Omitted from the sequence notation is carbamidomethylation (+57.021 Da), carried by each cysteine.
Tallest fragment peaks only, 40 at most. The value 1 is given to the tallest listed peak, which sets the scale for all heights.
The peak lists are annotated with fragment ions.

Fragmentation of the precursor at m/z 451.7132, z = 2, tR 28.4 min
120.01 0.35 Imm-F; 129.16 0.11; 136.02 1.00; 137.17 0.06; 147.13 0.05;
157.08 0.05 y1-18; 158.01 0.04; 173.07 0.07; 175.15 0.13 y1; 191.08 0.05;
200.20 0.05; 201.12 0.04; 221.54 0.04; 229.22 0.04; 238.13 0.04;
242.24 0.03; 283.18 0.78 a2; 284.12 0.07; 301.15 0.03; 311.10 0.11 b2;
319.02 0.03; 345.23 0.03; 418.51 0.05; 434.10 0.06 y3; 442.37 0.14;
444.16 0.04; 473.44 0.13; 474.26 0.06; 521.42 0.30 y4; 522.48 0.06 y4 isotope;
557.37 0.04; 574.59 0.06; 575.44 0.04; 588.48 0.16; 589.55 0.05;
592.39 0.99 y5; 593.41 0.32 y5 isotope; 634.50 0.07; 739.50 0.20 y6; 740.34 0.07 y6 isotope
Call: YFASCVR [0.99]
Chemical formula: C40H59N11O11S; Calculated monoisotopic mass: 901.4116 Da; Mass error: +0.2 ppm; Intensity explained: 56%; Source protein: Aldehyde dehydrogenase (aldA, A0A1S1P1Q5); Protein positions: 128-134; Protein's organism: Methylorubrum extorquens; Precursor neutral mass: 901.412 Da; Order taken from the database: C5-V6

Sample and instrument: Source organism: Methylorubrum extorquens PA1. Sample details: strain: PA1; material: bacterial cells. Cleaved with trypsin. Instrument used: Orbitrap Fusion. Fragmentation used: HCD. MS2 resolution: low (0.5 m/z tolerance).